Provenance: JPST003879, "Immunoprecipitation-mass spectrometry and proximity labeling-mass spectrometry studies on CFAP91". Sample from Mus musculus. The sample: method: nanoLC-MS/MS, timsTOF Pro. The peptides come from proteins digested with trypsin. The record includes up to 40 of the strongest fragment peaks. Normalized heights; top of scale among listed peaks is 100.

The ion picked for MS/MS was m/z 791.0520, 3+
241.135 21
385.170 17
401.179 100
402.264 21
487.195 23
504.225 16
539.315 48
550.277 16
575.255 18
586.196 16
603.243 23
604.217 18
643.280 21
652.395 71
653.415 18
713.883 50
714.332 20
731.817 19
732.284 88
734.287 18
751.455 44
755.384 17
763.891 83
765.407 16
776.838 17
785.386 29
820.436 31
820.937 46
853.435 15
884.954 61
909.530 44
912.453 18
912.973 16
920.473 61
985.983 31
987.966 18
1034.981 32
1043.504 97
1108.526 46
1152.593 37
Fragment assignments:
539.315: y4
652.395: y5 +L
751.455: y6 +V
909.530: y8 +AS
1152.593: y10 +NE
763.891: y13 2+ +TC[Carbamidomethyl]L
820.436: y14 2+ +L
884.954: y15 2+ +E
920.473: y16 2+ +A
985.983: y17 2+ +M
1043.504: y18 2+ +D
603.243: b5
732.284: b6 +E
755.384: y13-NH3 2+
1034.981: y18-NH3 2+
785.386: precursor-NH3 3+
820.937: y14 2+ iso1
Peptide: [Carbamidomethyl]-VEDMAELTC[Carbamidomethyl]LNEASVLHNLR (about even); VE[Carbamidomethyl]DMAELTC[Carbamidomethyl]LNEASVLHNLR (less likely)
The doubt is over which residue is modified.